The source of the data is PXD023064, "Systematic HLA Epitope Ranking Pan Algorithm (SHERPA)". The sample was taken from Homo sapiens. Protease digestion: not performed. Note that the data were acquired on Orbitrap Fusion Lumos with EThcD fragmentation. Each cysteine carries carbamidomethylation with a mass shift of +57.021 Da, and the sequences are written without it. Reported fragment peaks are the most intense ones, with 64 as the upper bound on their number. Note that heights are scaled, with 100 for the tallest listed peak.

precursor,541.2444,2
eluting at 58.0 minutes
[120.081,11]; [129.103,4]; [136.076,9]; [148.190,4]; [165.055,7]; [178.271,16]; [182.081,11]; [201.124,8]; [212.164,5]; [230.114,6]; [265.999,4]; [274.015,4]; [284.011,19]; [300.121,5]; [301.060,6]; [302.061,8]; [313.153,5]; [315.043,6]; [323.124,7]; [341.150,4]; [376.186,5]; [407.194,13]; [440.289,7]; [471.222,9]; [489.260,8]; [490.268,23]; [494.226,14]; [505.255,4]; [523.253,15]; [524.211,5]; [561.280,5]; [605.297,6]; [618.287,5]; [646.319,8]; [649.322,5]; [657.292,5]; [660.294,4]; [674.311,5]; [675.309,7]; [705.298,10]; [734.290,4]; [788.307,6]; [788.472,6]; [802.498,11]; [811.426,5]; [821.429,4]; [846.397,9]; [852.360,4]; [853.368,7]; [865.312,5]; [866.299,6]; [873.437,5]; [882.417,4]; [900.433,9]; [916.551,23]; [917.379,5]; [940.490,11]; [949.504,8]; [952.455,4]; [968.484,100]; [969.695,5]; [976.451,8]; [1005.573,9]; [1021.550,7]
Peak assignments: c4 (490.268), y5 (494.226), y4 (407.194), y1 (182.081), F immonium (120.081), Y immonium (136.076), c8 (846.397), c4-1 (489.260), a2 (201.124), b6 (675.309), y8 (853.368), c5 (605.297), internal SPGA (313.153), b6-18 (657.292), b3 (376.186), internal PDS (300.121), b9-18 (882.417), y9 (952.455)
Proposed sequence: EVFPDSPGAY, probability 0.99
Modified residues: none | Calculated monoisotopic mass: 1080.4764 Da | Precursor error: -2.0 ppm | Backbone bonds with an ion: 8 of 9 | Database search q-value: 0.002 | Organism: Homo sapiens